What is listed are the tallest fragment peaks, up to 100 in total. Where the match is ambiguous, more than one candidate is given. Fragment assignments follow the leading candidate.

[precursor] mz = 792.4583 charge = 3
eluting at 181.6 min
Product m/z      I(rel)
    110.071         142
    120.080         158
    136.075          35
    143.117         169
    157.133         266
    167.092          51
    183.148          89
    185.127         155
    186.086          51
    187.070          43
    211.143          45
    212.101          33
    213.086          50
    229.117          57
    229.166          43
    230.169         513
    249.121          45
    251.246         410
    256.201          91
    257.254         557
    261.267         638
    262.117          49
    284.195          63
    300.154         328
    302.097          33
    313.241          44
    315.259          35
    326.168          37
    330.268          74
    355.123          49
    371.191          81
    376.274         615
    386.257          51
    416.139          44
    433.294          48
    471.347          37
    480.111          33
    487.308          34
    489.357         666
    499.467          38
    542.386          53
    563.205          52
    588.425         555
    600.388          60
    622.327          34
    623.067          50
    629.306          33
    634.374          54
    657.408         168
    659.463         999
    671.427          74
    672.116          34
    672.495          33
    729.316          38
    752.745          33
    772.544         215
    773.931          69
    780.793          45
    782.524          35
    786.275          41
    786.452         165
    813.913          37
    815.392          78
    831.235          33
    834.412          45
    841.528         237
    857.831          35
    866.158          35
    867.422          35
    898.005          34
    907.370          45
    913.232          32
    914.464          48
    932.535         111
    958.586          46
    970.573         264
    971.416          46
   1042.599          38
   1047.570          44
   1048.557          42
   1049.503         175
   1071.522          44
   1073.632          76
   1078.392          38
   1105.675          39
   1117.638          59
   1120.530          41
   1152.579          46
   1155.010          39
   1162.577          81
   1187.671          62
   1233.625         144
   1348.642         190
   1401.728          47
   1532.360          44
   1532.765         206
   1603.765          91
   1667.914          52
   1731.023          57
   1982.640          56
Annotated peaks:
- y1, 376.27
- y2, 489.36
- y3, 588.43
- y4, 659.46
- y5, 772.54
- y8, 1073.63
- b2, 185.13
- b3, 300.15
- b4, 371.19
- b6, 841.53
- b7, 970.57
- b8, 1117.64
- b12, 1532.77
- y2-H2O, 471.35
- a2, 157.13
- prec-H2O(3+), 786.45
- internal NA, 186.09
- internal DA, 187.07
- internal LD, 229.12
- internal FN, 262.12
- internal IAV, 284.20
- internal ADD, 302.10
- internal NADD, 416.14
- internal K[+229.1629]E, 487.31
- internal ALK[+229.1629], 542.39
- internal LK[+229.1629]E, 600.39
- internal K[+229.1629]EF, 634.37
- internal DALK[+229.1629], 657.41
- internal ALK[+229.1629]E, 671.43
- F immonium, 120.08
- tag ion, 230.17
Proposed peptide: ALDALK[+229.1629]EFNADDAIAVLK[+229.1629] (prob. 99%)
PTMs: a TMT 6/10/11-plex tag on K6 and a TMT 6/10/11-plex tag on K18; Mass error: +0.7 ppm; Intensity explained: 54%; Bond coverage: 13 of 17; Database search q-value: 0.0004; From protein: Heterogeneous nuclear ribonucleoprotein R (MGAL_10B033442, A0A8B6EPK5); Residues: 58-75; Species: Mytilus galloprovincialis; Neutral mass: 2374.353 Da

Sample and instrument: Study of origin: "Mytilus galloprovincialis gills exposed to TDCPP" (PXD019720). The origin of the sample is Mytilus galloprovincialis. Recorded for this sample: run type: fraction series; material: gills; mixed conditions: control, solvent control (acetone) and TDCPP 10 µg/L at 7 and 28 days; extract: high pH reversed-phase peptide fraction; fraction: fraction 5. The peptides come from proteins digested with trypsin. Spectrometer: LTQ Orbitrap Elite.